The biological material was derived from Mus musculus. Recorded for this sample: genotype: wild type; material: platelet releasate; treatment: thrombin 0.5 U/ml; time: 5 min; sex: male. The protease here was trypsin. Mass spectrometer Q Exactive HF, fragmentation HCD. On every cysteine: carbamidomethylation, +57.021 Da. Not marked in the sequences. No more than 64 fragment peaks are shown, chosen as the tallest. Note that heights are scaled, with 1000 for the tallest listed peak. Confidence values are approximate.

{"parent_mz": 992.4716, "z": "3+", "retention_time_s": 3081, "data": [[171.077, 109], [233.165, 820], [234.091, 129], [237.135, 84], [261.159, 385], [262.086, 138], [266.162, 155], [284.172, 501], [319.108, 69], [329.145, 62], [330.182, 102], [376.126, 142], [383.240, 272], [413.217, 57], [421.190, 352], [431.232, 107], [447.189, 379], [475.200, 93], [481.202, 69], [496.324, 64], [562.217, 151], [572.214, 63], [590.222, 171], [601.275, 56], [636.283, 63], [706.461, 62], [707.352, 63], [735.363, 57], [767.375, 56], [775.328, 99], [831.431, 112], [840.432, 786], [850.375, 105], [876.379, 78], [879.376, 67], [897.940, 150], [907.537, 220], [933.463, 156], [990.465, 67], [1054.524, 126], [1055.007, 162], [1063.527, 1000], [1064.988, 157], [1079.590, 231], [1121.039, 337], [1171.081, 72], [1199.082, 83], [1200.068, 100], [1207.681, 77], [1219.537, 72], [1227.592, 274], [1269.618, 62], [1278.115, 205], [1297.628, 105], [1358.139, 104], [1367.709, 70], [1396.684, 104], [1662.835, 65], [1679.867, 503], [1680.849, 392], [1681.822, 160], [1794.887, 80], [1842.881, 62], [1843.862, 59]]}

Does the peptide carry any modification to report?
The answer is no.

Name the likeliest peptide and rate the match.
FLCTGGVDPYADPNTCKGDSGGPLIVHK
P(correct): 99%
Next best: none

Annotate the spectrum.
233.165	a2
234.091	internal CT-CO
237.135	internal VH
261.159	b2
262.086	internal CT
266.162	y2-H2O
284.172	y2
319.108	internal CTG
329.145	internal GGVD
376.126	internal NTC
383.240	y3
421.190	b3
447.189	internal DPYA
496.324	y4
601.275	internal PNTCK
636.283	b6
706.461	y6
831.431	y16-H2O++
840.432	y16++
850.375	b8
897.940	y17++
907.537	y9
933.463	y18++
1054.524	y20-H2O++
1055.007	y20-NH3++
1063.527	y20++
1079.590	y11
1121.039	y21++
1199.082	y23++
1207.681	y12
1227.592	y24++
1269.618	y25-NH3++
1278.115	y25++
1358.139	y26++
1367.709	y13
1662.835	y16-NH3
1679.867	y16
1794.887	y17

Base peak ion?
The ion y20++ accounts for m/z 1063.527: the last 20 residues (PYADPNTCKGDSGGPLIVHK), charge 2+.